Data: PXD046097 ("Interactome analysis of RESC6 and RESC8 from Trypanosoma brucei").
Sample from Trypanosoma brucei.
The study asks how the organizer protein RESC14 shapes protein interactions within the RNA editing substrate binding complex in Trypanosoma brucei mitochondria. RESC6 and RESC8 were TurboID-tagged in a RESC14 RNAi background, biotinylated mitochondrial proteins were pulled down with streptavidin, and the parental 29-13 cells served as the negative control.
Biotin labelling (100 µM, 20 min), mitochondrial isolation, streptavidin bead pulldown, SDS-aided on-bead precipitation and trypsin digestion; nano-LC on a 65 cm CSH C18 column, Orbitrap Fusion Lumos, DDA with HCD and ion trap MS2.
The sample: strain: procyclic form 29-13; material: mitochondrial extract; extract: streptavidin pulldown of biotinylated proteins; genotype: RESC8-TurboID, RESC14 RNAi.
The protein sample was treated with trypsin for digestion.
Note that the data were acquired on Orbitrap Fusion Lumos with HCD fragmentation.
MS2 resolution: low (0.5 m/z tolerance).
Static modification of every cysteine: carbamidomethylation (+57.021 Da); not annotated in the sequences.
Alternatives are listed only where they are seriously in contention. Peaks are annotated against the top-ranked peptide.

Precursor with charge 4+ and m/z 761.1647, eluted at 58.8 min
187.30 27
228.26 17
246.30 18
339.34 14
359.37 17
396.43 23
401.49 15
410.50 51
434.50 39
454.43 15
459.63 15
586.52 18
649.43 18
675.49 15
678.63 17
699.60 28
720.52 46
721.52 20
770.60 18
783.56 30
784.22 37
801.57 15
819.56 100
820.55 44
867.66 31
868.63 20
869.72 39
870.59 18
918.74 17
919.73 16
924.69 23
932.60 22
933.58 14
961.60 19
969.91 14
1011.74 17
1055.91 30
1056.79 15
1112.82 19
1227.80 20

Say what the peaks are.
246.30 y2; 359.37 y3; 586.52 y5; 699.60 y6; 770.60 y7; 867.66 y8; 434.50 y8++; 924.69 y9; 1011.74 y10; 1112.82 y11; 1227.80 y12; 678.63 y13++; 783.56 y15++; 869.72 y17++; 969.91 y19++; 1055.91 y21++; 649.43 b7; 720.52 b8; 819.56 b9; 410.50 b9++; 932.60 b10; 228.26 y2-H2O; 454.43 y4-H2O; 801.57 b9-H2O; 961.60 a11; 721.52 b8 M+1; 820.55 b9 M+1; 868.63 y8 M+1; 933.58 b10 M+1

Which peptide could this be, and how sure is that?
GSPQHAAAVIGDTVGDPLKDTSGPALNILVK
Est. probability: 0.99
Runners-up: n/a

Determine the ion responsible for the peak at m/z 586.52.
m/z 586.52 is y5: the last 5 residues (NILVK), charge 1+.

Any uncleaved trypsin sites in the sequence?
No cut occurred after K19, so the count is 1.